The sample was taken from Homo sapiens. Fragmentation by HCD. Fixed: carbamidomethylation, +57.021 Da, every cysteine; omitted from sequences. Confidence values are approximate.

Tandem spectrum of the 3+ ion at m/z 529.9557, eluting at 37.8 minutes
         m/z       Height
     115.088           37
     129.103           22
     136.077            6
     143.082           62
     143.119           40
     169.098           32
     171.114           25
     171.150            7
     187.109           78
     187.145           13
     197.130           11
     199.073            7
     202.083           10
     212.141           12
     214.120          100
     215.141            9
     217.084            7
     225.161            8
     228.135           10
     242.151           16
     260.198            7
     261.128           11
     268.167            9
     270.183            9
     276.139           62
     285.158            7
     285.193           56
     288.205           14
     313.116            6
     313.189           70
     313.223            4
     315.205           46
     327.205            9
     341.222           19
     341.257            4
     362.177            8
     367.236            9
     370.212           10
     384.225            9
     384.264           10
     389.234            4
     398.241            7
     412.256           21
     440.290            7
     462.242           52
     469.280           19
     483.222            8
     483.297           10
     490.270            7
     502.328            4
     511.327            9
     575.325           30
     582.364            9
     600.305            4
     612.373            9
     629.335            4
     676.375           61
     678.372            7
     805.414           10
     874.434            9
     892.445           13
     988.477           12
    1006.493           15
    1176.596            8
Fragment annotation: 214.120 [b3] | 187.109 [y2] | 313.189 [b4] | 143.082 [b2] | 276.139 [int M(ox)K] | 676.375 [y6] | 285.193 [a4] | 462.242 [y4] | 315.205 [y3] | 143.119 [int AV-CO] | 115.088 [a2] | 169.098 [y2-H2O] | 575.325 [y5] | 171.114 [int AV] | 412.256 [b5] | 341.222 [int AAVV] | 469.280 [b6] | 242.151 [int AAV] | 1006.493 [y9] | 187.145 [int TI-CO] | 892.445 [y8] | 988.477 [y9-H2O] | 261.128 [int IM(ox)] | 197.130 [int TI-H2O] | 228.135 [int IN] | 202.083 [int NS] | 384.264 [a5] | 805.414 [y7] | 511.327 [y5-CH4SO] | 874.434 [y8-H2O] | 215.141 [int TI] | 582.364 [b7] | 327.205 [int AVVG] | 384.225 [int VGIN] | 612.373 [y6-CH4SO] | 270.183 [int AVV] | 1176.596 [y11] | 362.177 [int TIM(ox)] | 285.158 [int GIN] | 490.270 [int TIM(ox)K] | 199.073 [int SE-H2O] | 217.084 [int SE] | 398.241 [y4-CH4SO] | 629.335 [y12-H2O 2+]
Rank 1: AAAVVGINSETIM(ox)KPA (firm, 99%)
Molecular formula: C68H118N18O23S
Monoisotopic mass: 1586.8338 Da
Mass error: +7.2 ppm
Share of listed intensity explained: 87%
Source protein: Bifunctional methylenetetrahydrofolate dehydrogenase/cyclohydrolase, mitochondrial (MTHFD2, P13995)
Protein positions: 91-106
Organism: Homo sapiens
Measured neutral mass: 1586.845 Da
Residues the ladder does not order: P15-A16